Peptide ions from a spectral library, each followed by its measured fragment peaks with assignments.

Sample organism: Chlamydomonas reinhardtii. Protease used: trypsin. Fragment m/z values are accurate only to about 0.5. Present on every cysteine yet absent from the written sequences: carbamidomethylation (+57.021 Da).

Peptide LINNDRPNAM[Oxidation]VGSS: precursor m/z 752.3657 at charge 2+
[349.16, 7][y4] [496.21, 6][y5]
[559.78, 15] [562.78, 6]
[569.63, 9] [570.30, 10][b5]
[571.50, 12] [578.49, 26][b10²⁺]
[596.07, 9] [605.25, 7]
[613.87, 14] [619.25, 15]
[628.04, 46][b11²⁺] [631.09, 10]
[637.16, 7] [637.87, 9]
[639.48, 23][y12²⁺] [642.45, 6]
[648.16, 10] [656.26, 22]
[656.87, 13] [669.14, 13]
[676.05, 6] [677.11, 6]
[681.55, 8][y7] [682.55, 7]
[684.55, 8] [686.16, 8]
[691.03, 32] [691.75, 12]
[699.95, 54][b13²⁺] [701.24, 7]
[711.58, 12] [717.19, 6]
[719.36, 6] [720.35, 16]
[720.96, 8] [723.05, 7]
[726.34, 32][b6] [727.53, 7][b6 isotope]
[730.51, 8] [733.65, 11]
[734.55, 39] [735.57, 31]
[737.90, 9] [739.32, 49]
[740.33, 16] [741.32, 14]
[743.07, 100][p-H2O²⁺] [744.15, 21]
[744.91, 12] [773.40, 6]
[778.38, 15][y8] [893.40, 9]
[894.16, 8] [901.53, 7]
[923.79, 7] [928.41, 7]
[934.43, 8][y9] [1008.61, 11][b9]
[1155.64, 24][b10] [1156.64, 14][b10 isotope]
[1254.70, 9][b11] [1277.64, 8][y12]
Estimated probability: 99%